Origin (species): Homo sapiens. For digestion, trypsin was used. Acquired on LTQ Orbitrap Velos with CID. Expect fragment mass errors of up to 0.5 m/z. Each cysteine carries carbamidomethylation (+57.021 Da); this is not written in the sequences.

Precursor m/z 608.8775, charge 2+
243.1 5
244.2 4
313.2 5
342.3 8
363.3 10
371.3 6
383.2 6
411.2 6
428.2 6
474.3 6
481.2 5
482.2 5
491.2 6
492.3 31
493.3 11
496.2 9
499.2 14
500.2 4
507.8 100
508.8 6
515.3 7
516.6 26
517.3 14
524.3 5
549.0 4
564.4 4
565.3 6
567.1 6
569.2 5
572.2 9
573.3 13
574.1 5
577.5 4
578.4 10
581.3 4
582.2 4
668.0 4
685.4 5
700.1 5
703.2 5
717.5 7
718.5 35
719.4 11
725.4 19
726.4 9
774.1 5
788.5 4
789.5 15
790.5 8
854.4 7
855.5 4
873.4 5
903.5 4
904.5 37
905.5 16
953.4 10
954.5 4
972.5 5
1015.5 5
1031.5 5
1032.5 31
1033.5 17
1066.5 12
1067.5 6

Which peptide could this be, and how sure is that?
AIQDAILEVLK(+4.03)
How sure: confident

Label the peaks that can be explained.
363.3 -> y3, 492.3 -> y4, 718.5 -> y6, 789.5 -> y7, 904.5 -> y8, 1032.5 -> y9, 517.3 -> y9²⁺, 573.3 -> y10²⁺, 313.2 -> b3, 428.2 -> b4, 499.2 -> b5, 725.4 -> b7, 854.4 -> b8, 953.4 -> b9, 1066.5 -> b10, 474.3 -> y4-H2O, 1015.5 -> y9-NH3, 507.8 -> y9-H2O²⁺, 411.2 -> b4-NH3, 481.2 -> b5-H2O, 493.3 -> y4+i, 500.2 -> b5+i, 719.4 -> y6+i, 726.4 -> b7+i, 790.5 -> y7+i, 855.5 -> b8+i, 905.5 -> y8+i, 954.5 -> b9+i, 1033.5 -> y9+i, 1067.5 -> b10+i

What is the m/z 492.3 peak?
m/z 492.3 = y4; the last 4 residues (EVLK), charge 1+.